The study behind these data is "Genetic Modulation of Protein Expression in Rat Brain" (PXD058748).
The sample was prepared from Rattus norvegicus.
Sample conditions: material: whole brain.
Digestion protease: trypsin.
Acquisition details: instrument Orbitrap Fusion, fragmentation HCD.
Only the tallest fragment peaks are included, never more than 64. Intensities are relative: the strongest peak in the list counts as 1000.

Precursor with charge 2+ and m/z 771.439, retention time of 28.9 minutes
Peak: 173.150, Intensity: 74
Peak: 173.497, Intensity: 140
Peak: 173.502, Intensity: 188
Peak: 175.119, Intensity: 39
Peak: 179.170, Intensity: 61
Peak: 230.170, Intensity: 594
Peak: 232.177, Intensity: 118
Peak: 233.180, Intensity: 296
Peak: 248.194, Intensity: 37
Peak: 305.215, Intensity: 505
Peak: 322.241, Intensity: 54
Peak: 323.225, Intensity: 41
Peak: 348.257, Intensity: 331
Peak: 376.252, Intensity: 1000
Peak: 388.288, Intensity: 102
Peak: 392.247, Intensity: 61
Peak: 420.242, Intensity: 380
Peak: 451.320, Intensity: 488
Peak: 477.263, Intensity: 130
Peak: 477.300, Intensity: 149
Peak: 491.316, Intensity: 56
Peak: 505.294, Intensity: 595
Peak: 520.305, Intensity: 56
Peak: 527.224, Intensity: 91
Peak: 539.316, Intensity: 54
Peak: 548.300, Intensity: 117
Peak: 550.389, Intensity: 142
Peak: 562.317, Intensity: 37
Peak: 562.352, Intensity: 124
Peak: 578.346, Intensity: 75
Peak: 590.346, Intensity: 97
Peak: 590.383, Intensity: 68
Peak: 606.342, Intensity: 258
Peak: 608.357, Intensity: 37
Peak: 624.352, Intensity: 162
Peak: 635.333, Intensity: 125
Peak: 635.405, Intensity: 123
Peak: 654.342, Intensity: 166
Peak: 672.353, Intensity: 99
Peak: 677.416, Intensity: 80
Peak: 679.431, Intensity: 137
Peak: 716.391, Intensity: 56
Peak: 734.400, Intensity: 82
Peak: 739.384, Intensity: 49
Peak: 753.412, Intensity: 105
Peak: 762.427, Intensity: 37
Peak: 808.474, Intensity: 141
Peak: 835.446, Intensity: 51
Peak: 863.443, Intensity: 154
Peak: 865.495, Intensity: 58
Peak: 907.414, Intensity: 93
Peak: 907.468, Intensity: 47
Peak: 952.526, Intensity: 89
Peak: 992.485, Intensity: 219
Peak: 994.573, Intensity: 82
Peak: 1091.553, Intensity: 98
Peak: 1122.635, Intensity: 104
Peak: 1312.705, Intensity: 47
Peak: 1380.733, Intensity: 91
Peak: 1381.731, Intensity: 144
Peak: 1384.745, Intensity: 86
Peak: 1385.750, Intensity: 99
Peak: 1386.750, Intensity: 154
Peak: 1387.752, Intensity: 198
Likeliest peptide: [TMTpro]-DGASVEEVK[TMTpro]
P(correct): 99%
Elemental formula: C54[13C]14H114N12[15N]4O23
Intensity explained: 32%
Bonds covered: 8 of 8
Taxon: Rattus norvegicus
Stretches of unproven order: none
Marked peaks: 305.215: tag ion, 451.320: y1, 420.242: b1, 992.485: b7, 863.443: b6, 550.389: y2, 808.474: y4, 679.431: y3, 477.263: b2, 635.333: b4, 548.300: b3, 1122.635: y8, 1091.553: b8, 734.400: b5, 994.573: y6, 392.247: a1, 520.305: a3, 716.391: b5-H2O, 835.446: a6, 762.427: p-H2O++